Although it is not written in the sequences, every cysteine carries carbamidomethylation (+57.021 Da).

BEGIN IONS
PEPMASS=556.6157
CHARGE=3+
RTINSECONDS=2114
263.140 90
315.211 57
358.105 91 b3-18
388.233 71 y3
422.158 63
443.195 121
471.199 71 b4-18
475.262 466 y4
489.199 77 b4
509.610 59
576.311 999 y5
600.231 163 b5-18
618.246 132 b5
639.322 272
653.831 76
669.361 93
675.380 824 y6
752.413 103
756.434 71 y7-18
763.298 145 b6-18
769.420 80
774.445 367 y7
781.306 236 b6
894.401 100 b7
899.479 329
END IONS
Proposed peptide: EMDLEYIVVTSVNR, probability 99%
Elemental formula: C72H118N18O25S
Precursor error: +1.0 ppm
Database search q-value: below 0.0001
Neutral mass: 1666.825 Da
Stretches of unproven order: E1-L4, V12-R14

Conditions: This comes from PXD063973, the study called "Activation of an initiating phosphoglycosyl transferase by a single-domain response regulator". The sample originates from Myxococcus xanthus DK 1622. Protease for the digest: trypsin. MS instrument: Orbitrap Exploris 480 | fragmentation: HCD.